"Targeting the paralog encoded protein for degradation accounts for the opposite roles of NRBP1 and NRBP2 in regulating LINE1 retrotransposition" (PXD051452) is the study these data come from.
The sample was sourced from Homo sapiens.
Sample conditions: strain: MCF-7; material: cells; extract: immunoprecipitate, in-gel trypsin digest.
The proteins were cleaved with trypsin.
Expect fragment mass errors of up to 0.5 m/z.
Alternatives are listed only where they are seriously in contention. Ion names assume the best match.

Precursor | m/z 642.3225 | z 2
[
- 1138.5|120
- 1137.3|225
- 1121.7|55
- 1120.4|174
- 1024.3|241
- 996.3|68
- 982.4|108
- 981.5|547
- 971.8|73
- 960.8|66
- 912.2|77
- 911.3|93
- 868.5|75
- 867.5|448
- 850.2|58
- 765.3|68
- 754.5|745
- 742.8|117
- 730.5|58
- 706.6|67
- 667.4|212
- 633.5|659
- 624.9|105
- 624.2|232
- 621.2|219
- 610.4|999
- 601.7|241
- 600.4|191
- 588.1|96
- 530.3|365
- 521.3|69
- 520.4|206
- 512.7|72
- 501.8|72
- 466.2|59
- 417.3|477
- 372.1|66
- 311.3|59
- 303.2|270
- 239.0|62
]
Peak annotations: 520.4 is y4 | 667.4 is y5 | 754.5 is y6 | 867.5 is y7 | 981.5 is y8 | 303.2 is b2 | 417.3 is b3 | 530.3 is b4 | 911.3 is b7 | 1024.3 is b8 | 1137.3 is b9 | 1120.4 is b9-NH3 | 633.5 is parent-H2O++ | 521.3 is y4 isotope | 868.5 is y7 isotope | 982.4 is y8 isotope
Top hit: (+42.01)-MENLSM(+15.99)FLIK (strong, 85%)
Mods: acetylation on the N-terminus and oxidation on M6
Formula: C57H94N12O17S2
Intensity explained: 60%
Bond coverage: 8 of 9
From protein: Protein TANC2 (TANC2, Q9HCD6)
Protein's organism: Homo sapiens
Precursor neutral mass: 1282.630 Da
Order not shown by the fragments: M1-E2